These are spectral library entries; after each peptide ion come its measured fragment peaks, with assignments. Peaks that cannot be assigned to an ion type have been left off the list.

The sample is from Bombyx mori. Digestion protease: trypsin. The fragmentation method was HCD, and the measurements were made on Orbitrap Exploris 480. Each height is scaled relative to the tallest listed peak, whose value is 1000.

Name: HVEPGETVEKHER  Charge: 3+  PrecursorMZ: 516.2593
158.093 : 124 y1-NH3
175.119 : 1000 y1
201.124 : 37 int. TV
209.141 : 151 a2
229.119 : 37 int. VE
237.135 : 99 b2
348.167 : 75 b3-H2O
366.180 : 54 b3
441.221 : 95 y3
449.745 : 38 y7(2+)
569.317 : 91 y4
591.302 : 106 y10(2+)
646.816 : 93 y11-H2O(2+)
649.293 : 55 b6
698.360 : 127 y5
750.346 : 36 b7
797.428 : 54 y6
898.477 : 47 y7
Confidence: 0.99